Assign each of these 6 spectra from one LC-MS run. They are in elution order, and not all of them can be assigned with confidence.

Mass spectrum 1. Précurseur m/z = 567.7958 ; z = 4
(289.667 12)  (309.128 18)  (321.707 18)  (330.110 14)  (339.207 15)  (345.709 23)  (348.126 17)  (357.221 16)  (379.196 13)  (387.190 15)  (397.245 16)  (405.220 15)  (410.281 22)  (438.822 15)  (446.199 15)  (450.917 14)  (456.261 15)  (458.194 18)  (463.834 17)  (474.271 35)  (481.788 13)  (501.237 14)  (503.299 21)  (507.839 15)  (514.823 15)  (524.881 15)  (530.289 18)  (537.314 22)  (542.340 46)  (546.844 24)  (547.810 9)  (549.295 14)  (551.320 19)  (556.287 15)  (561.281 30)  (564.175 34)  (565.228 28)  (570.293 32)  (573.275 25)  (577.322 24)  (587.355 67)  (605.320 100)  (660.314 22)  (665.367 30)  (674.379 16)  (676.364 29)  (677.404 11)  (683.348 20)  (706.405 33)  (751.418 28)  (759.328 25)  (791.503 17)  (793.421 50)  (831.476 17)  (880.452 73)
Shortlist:
* PKTFMLANARTDEQNKGLSF [90%]
Share of listed intensity explained: 25%
Species: Camelus dromedarius
Precursor neutral mass: 2267.154 Da
Explained peaks: 405.220 -> y4-H2O; 456.261 -> b4-H2O; 474.271 -> b4; 551.320 -> y5; 573.275 -> b15+++; 577.322 -> a5; 605.320 -> b5; 665.367 -> y6; 683.348 -> y12++; 793.421 -> y7

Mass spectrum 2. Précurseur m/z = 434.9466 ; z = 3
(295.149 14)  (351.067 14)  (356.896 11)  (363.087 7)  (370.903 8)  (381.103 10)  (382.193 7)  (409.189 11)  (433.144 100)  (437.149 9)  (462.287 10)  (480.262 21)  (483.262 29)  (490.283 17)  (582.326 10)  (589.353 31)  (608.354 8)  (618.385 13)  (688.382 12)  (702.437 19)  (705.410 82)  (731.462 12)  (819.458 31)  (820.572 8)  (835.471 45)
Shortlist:
* LILKPGVVHVID [90%]
Share of listed intensity explained: 17%
Species: Camelus dromedarius
Precursor neutral mass: 1301.818 Da
Explained peaks: 483.262 -> y4; 582.326 -> y5; 820.572 -> b8; 835.471 -> y8

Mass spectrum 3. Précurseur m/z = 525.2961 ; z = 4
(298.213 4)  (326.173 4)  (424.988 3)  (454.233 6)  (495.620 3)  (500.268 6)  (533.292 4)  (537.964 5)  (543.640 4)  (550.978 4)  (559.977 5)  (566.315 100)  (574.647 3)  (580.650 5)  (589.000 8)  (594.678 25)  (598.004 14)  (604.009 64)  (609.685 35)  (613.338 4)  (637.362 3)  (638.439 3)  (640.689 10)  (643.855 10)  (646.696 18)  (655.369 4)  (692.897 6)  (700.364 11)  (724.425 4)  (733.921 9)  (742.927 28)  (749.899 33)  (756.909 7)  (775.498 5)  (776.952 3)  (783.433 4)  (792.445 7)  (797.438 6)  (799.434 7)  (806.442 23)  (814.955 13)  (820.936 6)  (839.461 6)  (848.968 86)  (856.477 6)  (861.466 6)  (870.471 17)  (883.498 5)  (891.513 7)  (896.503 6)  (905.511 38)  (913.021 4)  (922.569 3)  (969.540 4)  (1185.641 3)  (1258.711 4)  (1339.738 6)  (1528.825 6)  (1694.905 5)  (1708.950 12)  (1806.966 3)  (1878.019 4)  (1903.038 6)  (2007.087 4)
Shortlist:
* VVVLARHFGKEFTPDLQAA [90%]
Share of listed intensity explained: 50%
Precursor neutral mass: 2097.155 Da
Explained peaks: 298.213 -> b3; 326.173 -> internal PDL; 454.233 -> internal PDLQ; 495.620 -> b13+++; 566.315 -> b15+++; 604.009 -> b16+++; 638.439 -> b6; 646.696 -> b17+++; 733.921 -> b13-H2O++; 742.927 -> b13++; 775.498 -> b7; 848.968 -> b15++; 896.503 -> b16-H2O++; 905.511 -> b16++; 922.569 -> b8; 969.540 -> b17++

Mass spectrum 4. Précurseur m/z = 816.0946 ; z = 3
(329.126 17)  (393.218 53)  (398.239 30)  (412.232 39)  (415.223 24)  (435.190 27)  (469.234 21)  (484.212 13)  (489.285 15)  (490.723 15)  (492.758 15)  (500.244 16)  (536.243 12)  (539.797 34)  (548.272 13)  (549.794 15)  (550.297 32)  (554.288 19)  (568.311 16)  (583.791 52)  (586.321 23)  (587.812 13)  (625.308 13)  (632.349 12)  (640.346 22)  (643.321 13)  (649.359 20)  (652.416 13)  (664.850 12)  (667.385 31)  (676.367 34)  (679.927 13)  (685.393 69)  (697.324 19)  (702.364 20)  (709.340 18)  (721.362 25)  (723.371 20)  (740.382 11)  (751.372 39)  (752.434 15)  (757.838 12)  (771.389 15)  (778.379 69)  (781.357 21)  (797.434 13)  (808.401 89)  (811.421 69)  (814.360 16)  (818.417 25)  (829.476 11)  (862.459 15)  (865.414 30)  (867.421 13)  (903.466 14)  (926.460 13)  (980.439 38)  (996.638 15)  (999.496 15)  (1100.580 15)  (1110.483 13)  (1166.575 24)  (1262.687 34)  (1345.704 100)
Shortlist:
* LVTVAAHHPGDFTPSVHASLDKF [60%]
* something else [40%]
Precursor neutral mass: 2445.262 Da
Explained peaks: 549.794 -> b11++; 664.850 -> b13-H2O++; 723.371 -> y13-H2O++; 829.476 -> b8; 1100.580 -> y10

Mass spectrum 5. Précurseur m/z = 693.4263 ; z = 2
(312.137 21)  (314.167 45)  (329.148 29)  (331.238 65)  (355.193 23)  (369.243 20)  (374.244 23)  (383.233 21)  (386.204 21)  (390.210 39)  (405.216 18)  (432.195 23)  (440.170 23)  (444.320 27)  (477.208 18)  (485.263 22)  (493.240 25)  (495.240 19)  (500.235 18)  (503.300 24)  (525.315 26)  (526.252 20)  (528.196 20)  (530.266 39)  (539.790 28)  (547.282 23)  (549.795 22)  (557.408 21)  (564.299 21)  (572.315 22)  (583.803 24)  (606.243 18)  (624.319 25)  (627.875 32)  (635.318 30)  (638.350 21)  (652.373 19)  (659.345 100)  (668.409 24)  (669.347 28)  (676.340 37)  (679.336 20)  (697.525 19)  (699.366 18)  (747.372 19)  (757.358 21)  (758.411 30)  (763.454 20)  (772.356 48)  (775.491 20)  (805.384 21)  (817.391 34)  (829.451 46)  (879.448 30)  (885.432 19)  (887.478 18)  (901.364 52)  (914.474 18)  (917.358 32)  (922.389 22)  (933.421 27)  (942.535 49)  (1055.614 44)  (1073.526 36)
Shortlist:
* SSVEKQVALLKAL [80%]
* something else [20%]
Precursor neutral mass: 1384.838 Da
Explained peaks: 331.238 -> y3; 386.204 -> internal EKQ; 444.320 -> y4; 557.408 -> y5; 627.875 -> b12++; 659.345 -> b6; 758.411 -> b7; 829.451 -> b8; 942.535 -> b9; 1055.614 -> b10

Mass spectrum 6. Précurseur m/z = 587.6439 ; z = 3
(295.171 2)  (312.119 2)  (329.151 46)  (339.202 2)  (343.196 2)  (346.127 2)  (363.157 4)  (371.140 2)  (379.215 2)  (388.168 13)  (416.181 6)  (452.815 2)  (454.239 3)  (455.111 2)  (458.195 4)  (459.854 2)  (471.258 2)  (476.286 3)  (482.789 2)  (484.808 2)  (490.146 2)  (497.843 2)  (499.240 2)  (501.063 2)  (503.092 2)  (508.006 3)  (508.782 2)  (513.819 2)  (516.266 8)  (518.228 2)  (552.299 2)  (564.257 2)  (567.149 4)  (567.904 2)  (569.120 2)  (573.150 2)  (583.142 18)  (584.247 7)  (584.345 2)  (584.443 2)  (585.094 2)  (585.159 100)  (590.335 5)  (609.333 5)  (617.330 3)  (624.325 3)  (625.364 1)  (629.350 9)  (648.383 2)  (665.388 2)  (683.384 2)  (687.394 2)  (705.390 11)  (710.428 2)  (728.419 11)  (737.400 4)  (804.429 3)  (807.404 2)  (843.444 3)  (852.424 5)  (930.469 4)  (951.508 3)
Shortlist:
* MQQKLVDKNIFSFY [98%]
Share of listed intensity explained: 29%
Species: Camelus dromedarius
Precursor neutral mass: 1759.910 Da
Explained peaks: 329.151 -> y2; 371.140 -> b3-NH3; 388.168 -> b3; 416.181 -> y3; 471.258 -> internal DKNI; 499.240 -> b4-NH3; 516.266 -> b4; 629.350 -> b5; 728.419 -> b6; 843.444 -> b7

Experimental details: Taxonomy: Camelus dromedarius. Seasonal peptidomics of the dromedary camel supraoptic nucleus, part of a study linking hypothalamo-neurohypophyseal system adaptation to summer dehydration. Tissue extracts from summer (n=3) and winter (n=4) animals were pooled by season, fractionated by HPLC, and peptide-containing fractions were characterized by LC-MS/MS for qualitative comparison. No protease was added before measurement. Mass spectrometer: impact HD.